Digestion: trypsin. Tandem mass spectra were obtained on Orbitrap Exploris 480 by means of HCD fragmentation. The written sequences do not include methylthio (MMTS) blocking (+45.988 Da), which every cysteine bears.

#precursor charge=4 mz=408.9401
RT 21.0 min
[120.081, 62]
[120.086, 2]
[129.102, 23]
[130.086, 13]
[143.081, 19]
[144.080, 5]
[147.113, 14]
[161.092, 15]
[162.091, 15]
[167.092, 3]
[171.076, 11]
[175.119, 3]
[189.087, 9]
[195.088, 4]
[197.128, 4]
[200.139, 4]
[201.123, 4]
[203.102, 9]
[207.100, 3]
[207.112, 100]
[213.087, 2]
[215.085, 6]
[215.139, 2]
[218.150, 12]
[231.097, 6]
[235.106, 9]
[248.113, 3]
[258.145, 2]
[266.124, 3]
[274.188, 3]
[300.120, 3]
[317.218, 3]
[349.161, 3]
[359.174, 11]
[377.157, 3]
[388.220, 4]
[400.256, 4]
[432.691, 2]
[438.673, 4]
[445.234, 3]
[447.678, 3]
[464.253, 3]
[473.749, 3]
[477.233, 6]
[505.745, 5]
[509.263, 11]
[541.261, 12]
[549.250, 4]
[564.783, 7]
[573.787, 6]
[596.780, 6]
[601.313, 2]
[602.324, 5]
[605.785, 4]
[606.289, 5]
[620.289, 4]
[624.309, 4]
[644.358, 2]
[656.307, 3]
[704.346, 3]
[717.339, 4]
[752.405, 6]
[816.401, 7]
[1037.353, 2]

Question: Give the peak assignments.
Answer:
- 147.113: y1 +K
- 218.150: y2 +A
- 317.218: y3 +V
- 464.253: y4 +M[+15.9949]
- 601.313: y5 +H
- 816.401: y7 +SQ
- 477.233: y8 2+ +H
- 505.745: y9 2+ +G
- 541.261: y10 2+ +A
- 605.785: y11 2+ +E
- 656.307: y12 2+ +T
- 235.106: b2 +SF
- 129.102: y1-H2O
- 130.086: y1-NH3
- 200.139: y2-H2O
- 201.123: y2-NH3
- 400.256: y4-CH4SO
- 752.405: y7-CH4SO
- 445.234: y8-CH4SO 2+
- 473.749: y9-CH4SO 2+
- 509.263: y10-CH4SO 2+
- 573.787: y11-CH4SO 2+
- 596.780: y11-H2O 2+
- 624.309: y12-CH4SO 2+
- 207.112: a2
- 161.092: internal ST-CO
- 167.092: internal GH-CO
- 171.076: internal ST-H2O
- 189.087: internal ST
- 195.088: internal GH
- 203.102: internal TE-CO
- 213.087: internal TE-H2O
- 231.097: internal TE
- 266.124: internal QH
- 120.081: immonium F
- 606.289: y11 2+ M+1

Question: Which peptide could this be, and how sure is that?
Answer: {"SFSTEAGHSQHM[+15.9949]VAK": "99%"}

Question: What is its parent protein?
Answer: C2H2-type domain-containing protein (AXG93_2956s1050, A0A176WBE9), residues 392 to 406; number of other genes with the same peptide: 1.

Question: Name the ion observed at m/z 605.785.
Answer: Ion: y11 2+. m/z: 605.785. Corresponds to the last 11 residues (EAGHSQHMVAK), charge 2+.

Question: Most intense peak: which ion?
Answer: m/z 207.112 is a2: the first 2 residues (SF), charge 1+, minus CO.

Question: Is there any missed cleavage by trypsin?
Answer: None present.